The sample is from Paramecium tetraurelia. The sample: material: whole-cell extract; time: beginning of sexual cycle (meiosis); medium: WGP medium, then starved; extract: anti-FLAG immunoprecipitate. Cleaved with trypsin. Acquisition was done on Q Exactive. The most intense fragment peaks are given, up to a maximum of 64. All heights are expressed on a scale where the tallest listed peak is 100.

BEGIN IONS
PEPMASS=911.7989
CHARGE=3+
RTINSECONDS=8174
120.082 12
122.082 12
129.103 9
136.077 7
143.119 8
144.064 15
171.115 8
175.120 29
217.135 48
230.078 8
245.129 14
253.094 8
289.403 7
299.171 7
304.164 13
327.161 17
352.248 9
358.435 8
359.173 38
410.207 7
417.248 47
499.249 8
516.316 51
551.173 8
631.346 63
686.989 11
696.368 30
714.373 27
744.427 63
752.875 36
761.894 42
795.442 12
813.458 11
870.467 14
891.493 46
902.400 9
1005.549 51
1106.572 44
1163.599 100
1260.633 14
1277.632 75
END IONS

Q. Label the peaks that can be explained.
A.
- immonium F, 120.082
- internal GL-28, 143.119
- internal GL, 171.115
- y1, 175.120
- internal PF-28, 217.135
- internal GGD, 230.078
- internal PF, 245.129
- b4, 299.171
- y2, 304.164
- internal PFN, 359.173
- b5-17, 410.207
- y3, 417.248
- y4, 516.316
- y5, 631.346
- b8-18, 696.368
- b8, 714.373
- y6, 744.427
- y13-17^2+, 752.875
- b9-18, 795.442
- b9, 813.458
- b10, 870.467
- y7, 891.493
- y8, 1005.549
- y9, 1106.572
- y10, 1163.599
- y11-17, 1260.633
- y11, 1277.632

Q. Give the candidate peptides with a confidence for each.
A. AGLGQSTVVGIGGDPFNGTNFIDVLER
Estimated confidence: 0.99
Close rivals: none found

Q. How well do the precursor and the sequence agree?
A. We calculate m/z 911.7996, so the error is -0.8 ppm.

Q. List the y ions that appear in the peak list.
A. y1, y2, y3, y4, y5, y6, y7, y8, y9, y10 and y11.

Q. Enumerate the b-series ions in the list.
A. b4, b8, b9 and b10.

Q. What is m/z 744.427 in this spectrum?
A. Identity of m/z 744.427: y6 - the last 6 residues (IDVLER), charge 1+.